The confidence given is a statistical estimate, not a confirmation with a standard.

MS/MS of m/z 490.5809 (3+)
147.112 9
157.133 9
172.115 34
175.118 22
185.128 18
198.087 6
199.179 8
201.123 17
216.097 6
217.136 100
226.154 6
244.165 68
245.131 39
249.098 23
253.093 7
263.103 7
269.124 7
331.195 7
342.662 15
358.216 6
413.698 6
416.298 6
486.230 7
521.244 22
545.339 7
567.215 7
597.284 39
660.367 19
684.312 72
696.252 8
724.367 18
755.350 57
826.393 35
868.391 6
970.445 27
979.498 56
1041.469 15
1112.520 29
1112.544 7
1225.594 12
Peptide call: MLLAAGSAASGNNHR [very high]
Mods: none; Matched intensity: 62%; Backbone bonds with an ion: 9 of 14; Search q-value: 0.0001; Protein match: Transcription initiation factor TFIID subunit 1 (TAF1, P21675); Order not shown by the fragments: M1-L2, G6-S7, G11-H14
Explained peaks:
147.112 9 ?
157.133 9 int. LA-CO
172.115 34 ?
175.118 22 y1
185.128 18 int. LA
198.087 6 int. AGS-H2O
199.179 8 ?
201.123 17 ?
216.097 6 int. AGS
217.136 100 a2
226.154 6 ?
244.165 68 ?
245.131 39 b2
249.098 23 ?
253.093 7 ?
263.103 7 ?
269.124 7 ?
331.195 7 ?
342.662 15 y6++
358.216 6 b3
413.698 6 y8++
416.298 6 ?
486.230 7 ?
521.244 22 y11++
545.339 7 ?
567.215 7 ?
597.284 39 y5
660.367 19 ?
684.312 72 y6
696.252 8 ?
724.367 18 ?
755.350 57 y7
826.393 35 y8
868.391 6 ?
970.445 27 y10
979.498 56 ?
1041.469 15 y11
1112.520 29 y12
1112.544 7 ?
1225.594 12 y13

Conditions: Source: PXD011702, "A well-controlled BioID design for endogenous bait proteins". The sample was taken from Homo sapiens. HCT116 cells, doxorubicin 1 µM and biotin 50 µM for 24 h, RIPA lysis, streptavidin bead enrichment of biotinylated proteins, on-bead trypsin digestion, label-free LC-MS/MS on Q Exactive (HCD). Recorded for this sample: strain: HCT116; material: cells; treatment: doxorubicin and biotin; dose: doxorubicin 1 µM; biotin 50 µM; time: 24 h; medium: McCoy's 5A with dialyzed FBS; extract: streptavidin enrichment of biotinylated proteins. Digested with trypsin. Instrument: Q Exactive. Peaks come from MaxQuant's processed lists, in which most multiply charged fragments are given as 1+.